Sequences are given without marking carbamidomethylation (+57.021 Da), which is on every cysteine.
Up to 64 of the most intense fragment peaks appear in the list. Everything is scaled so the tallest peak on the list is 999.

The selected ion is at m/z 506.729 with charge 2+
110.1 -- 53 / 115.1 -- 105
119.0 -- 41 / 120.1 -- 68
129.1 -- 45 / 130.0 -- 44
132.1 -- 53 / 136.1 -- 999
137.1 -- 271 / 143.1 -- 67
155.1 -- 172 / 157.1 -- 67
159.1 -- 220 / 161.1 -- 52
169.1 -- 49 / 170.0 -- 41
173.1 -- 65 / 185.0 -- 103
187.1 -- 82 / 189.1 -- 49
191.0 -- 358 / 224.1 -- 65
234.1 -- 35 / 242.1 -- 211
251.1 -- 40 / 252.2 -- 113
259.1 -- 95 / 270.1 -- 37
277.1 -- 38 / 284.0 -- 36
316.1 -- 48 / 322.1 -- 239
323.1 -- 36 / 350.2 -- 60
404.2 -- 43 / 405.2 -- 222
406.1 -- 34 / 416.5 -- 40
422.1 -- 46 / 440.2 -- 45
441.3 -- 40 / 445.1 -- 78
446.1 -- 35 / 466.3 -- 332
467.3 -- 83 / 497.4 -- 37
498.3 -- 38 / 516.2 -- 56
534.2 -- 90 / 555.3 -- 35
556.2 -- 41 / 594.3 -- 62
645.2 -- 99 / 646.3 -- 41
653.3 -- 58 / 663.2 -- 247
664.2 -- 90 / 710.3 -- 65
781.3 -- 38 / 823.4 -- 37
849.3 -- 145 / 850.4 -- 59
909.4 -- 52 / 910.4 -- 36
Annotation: 155.1 is y1 +K(+8); 242.1 is y2 +S; 405.2 is y3 +Y; 534.2 is y4 +E; 663.2 is y5 +E; 849.3 is y6 +W; 350.2 is b2 +YW; 224.1 is y2-H2O; 516.2 is y4-H2O; 645.2 is y5-H2O; 322.1 is a2; 159.1 is W immonium; 406.1 is y3 13C; 664.2 is y5 13C; 850.4 is y6 13C
Putative peptide: YWEEYSK(+8)
Conf.: 99%
Modified residues: a heavy SILAC label on K7
Elemental formula: C42[13C]6H61N7[15N]2O15
Theoretical neutral mass: 1011.4429 Da
Share of listed intensity explained: 31%
Protein match: Cullin-2 (CUL2, Q13617)
Protein positions: 90-96
Neutral mass: 1011.443 Da

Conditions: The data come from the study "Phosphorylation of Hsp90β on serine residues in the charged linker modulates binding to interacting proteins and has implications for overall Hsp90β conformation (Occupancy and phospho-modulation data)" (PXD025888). Sample: Homo sapiens. The instrument in this experiment was Orbitrap Fusion. Fragment masses are of low resolution, good to about 0.5 m/z.